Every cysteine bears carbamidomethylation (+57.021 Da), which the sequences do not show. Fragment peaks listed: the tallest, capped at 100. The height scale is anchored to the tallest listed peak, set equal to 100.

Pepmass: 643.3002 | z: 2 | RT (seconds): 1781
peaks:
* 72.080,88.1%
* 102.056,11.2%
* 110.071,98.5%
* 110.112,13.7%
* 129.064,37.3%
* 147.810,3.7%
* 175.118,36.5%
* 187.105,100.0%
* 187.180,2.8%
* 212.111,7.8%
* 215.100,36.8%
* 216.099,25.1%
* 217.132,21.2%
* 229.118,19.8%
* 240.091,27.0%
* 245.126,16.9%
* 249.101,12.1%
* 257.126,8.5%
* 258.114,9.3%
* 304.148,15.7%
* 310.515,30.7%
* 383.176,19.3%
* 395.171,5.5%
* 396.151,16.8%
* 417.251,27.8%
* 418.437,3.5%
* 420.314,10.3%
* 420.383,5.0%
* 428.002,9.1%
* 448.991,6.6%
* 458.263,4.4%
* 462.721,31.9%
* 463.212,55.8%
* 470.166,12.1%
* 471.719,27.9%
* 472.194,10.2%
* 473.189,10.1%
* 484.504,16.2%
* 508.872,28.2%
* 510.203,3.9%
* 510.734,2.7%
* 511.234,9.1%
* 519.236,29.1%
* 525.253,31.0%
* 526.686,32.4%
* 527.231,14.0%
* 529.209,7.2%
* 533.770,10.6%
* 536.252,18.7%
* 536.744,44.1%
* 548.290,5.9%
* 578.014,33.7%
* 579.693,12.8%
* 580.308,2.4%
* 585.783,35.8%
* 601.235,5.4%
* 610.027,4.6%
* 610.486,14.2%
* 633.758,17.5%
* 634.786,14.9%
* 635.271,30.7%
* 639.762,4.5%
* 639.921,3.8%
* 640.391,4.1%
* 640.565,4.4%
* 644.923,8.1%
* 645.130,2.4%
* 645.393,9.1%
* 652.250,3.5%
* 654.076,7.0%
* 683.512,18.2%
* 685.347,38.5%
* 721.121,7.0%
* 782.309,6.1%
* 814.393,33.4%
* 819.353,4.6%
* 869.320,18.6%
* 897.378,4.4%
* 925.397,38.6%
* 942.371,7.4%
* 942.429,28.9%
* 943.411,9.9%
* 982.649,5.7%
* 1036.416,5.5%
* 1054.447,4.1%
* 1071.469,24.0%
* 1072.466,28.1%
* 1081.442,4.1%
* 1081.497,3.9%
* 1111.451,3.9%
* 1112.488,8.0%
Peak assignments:
72.08: V immonium
102.06: E immonium
110.07: H immonium
175.12: y1
187.11: a2
215.10: b2
229.12: int(VE)
417.25: y3
462.72: y7-H2O²⁺
463.21: y7-NH3²⁺
471.72: y7²⁺
511.23: int(EHML)
536.25: y8²⁺
548.29: y4
585.78: y9²⁺
601.24: b5
634.79: prec-NH3²⁺
685.35: y5
814.39: y6
942.43: y7
1054.45: y8-NH3
1071.47: y8
1072.47: y8 isotope
1111.45: b9
Rank 1: DVEQEHMLER
Certainty: 90%
Precursor mass error: +7.0 ppm
Backbone bonds with an ion: 8 of 9
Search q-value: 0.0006
Taxon: Haloferax mediterranei
Observed mass: 1284.586 Da
Stretches of unproven order: L8-E9

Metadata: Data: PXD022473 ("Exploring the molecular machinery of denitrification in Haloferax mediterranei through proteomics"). Source organism: Haloferax mediterranei ATCC 33500. Recorded for this sample: strain: R-4 (ATCC 33500); material: membrane fraction (detergent micelles); genotype: wild type; treatment: anaerobic with 50 mM nitrate (denitrifying); time: 6 days anaerobic incubation; medium: 20% salt water with 0.5% yeast extract; extract: Triton X-100 solubilised membrane proteins; method: reversed-phase peptide LC, positive ESI QTOF, Auto MS/MS. Proteins were digested with trypsin. Fragmented by CID.